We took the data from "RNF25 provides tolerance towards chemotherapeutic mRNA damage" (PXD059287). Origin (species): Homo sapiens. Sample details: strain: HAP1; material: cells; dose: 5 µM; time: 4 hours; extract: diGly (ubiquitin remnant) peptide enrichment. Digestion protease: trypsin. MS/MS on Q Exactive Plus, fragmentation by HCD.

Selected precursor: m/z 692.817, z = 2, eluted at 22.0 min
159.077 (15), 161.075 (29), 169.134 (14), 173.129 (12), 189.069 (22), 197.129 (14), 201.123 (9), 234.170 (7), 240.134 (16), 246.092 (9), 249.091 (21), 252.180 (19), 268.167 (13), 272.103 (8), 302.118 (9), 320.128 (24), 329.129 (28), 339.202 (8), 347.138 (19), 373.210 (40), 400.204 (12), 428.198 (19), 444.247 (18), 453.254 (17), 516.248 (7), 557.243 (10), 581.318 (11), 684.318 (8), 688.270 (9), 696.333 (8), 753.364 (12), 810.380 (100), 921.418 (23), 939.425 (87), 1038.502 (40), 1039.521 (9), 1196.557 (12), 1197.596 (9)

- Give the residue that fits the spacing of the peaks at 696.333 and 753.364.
  The two peaks differ by 57.031; this matches glycine (G), residue mass 57.021.

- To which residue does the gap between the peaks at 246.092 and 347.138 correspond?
  Here the gap is 101.046, a match for threonine (T) with its residue mass of 101.048.

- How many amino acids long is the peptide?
  The peptide has 14 residues.

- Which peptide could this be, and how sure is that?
  GMGTVEGGDQSNPK[Label:13C(6)15N(2)] (99%)

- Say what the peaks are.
  y2+ (252.180), y4+ (453.254), y5+ (581.318), y6+ (696.333), y7+ (753.364), y8+ (810.380), y9+ (939.425), y10+ (1038.502), y12+ (1196.557), b2+ (189.069), b3+ (246.092), b4+ (347.138), y2-H2O+ (234.170), y9-H2O+ (921.418), b4-H2O+ (329.129), b5-H2O+ (428.198), b6-H2O+ (557.243), a2+ (161.075), int(GT) (159.077), int(TV-CO) (173.129), int(TV) (201.123)